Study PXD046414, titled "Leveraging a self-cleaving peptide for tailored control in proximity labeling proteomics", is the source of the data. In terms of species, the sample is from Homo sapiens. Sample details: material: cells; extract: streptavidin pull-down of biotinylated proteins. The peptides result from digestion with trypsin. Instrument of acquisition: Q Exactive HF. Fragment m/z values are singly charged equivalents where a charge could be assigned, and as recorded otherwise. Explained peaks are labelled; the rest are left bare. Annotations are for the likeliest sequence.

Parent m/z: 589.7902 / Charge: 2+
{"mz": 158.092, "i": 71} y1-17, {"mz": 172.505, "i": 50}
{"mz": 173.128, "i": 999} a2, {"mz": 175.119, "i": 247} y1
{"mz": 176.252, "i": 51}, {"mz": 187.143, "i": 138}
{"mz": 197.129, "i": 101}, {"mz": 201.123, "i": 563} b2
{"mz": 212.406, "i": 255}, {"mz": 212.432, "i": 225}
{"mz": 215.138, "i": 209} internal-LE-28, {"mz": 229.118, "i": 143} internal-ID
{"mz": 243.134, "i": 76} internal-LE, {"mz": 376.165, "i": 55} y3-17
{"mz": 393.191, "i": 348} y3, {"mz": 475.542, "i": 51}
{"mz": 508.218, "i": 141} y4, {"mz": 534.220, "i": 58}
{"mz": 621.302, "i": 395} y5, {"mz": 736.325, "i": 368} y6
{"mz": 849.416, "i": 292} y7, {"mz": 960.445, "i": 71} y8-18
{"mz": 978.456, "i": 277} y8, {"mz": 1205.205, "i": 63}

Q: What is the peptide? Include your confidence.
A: SLEIDLDSMR (high, 99%)

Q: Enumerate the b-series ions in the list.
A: b2.

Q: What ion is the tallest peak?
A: That's a2 at m/z 173.128, in other words the first 2 residues (SL), charge 1+, minus CO.

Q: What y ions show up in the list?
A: y1, y3, y4, y5, y6, y7 and y8.

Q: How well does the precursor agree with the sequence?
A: Calc. m/z 589.7897, error +0.8 ppm.